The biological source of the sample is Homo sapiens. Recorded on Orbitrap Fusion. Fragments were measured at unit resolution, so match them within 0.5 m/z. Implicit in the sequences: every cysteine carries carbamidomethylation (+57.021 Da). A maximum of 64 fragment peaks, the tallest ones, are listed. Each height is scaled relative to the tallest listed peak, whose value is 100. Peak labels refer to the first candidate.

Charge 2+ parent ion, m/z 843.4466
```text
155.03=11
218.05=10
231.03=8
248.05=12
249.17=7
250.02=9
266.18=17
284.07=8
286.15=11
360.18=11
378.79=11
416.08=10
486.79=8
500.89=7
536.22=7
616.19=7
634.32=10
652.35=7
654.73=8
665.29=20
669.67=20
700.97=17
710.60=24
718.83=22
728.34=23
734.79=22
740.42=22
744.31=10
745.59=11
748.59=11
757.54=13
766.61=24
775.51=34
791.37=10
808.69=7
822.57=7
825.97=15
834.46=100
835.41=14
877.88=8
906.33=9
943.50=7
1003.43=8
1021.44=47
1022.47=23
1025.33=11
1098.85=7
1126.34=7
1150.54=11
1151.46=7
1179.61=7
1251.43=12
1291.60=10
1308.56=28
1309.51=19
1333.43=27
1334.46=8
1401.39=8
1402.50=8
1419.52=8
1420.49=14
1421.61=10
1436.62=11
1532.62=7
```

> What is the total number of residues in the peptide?
It contains 15 residues.

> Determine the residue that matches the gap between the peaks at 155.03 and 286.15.
The gap equals 131.12 and corresponds to methionine (M), which has a residue mass of 131.04.

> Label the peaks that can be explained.
155.03 is y_1; 286.15 is y_2; 1021.44 is y_9; 1150.54 is y_10; 1251.43 is y_11; 1308.56 is y_12; 654.73 is y_12++; 1436.62 is y_13; 718.83 is y_13++; 775.51 is y_14++; 250.02 is b_2; 536.22 is b_5; 665.29 is b_6; 700.97 is b_13++; 906.33 is y_8-H2O; 1003.43 is y_9-H2O; 1291.60 is y_12-NH3; 1419.52 is y_13-NH3; 1532.62 is y_14-NH3; 360.18 is b_3-H2O; 744.31 is b_7-H2O; 834.46 is precursor-H2O++; 1022.47 is y_9 iso1; 1151.46 is y_10 iso1; 1309.51 is y_12 iso1

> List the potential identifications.
K[Label:13C(6)15N(2)]LQGTEPR[Label:13C(6)15N(4)]PSSSNMK[Label:13C(6)15N(2)] (confidence 99%)

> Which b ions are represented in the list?
b2, b5, b6 and b13.

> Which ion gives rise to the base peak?
For m/z 834.46, the assignment is precursor-H2O++: the whole peptide after loss of water.

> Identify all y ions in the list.
y1, y2, y9, y10, y11, y12, y13 and y14.